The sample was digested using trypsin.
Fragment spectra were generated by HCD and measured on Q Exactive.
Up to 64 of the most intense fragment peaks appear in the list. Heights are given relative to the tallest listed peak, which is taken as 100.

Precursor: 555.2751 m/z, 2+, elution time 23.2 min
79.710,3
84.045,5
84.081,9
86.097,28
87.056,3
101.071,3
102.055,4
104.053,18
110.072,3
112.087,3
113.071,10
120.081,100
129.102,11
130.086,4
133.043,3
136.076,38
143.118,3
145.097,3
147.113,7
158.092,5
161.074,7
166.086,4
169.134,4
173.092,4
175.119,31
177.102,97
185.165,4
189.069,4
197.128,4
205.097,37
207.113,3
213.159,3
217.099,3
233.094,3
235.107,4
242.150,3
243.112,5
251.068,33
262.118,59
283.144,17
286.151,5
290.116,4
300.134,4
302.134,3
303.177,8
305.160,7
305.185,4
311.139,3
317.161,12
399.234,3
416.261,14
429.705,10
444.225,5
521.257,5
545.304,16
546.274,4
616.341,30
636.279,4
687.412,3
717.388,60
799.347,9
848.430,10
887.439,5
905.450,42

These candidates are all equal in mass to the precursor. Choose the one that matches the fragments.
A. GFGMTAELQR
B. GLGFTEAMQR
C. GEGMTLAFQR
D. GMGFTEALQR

GFGMTAELQR (A). How many b and y ions match? 10 for A, 2 for B, 2 for C and 6 for D.

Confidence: 99%
Identified fragments: imm(F) (120.081); a2+ (177.102); y6+ (717.388); b3+ (262.118); y8+ (905.450); b2+ (205.097); y1+ (175.119); y5+ (616.341); imm(L/I) (86.097); imm(M) (104.053); y4+ (545.304); y3+ (416.261); y7+ (848.430); y2+ (303.177); int GM-CO (161.074); y2-NH3+ (286.151); y8-H2O+ (887.439); y8-H2O++ (444.225); imm(E-H2O) (84.045); y1-NH3+ (158.092); int GM (189.069); int TA (173.092); p-H2O++ (546.274); imm(E) (102.055); int GMT (290.116); int TAE (302.134); int MT (233.094); y3-NH3+ (399.234); imm(R-NH3) (112.087); int TA-CO (145.097); int LQ (242.150); imm(Q) (101.071)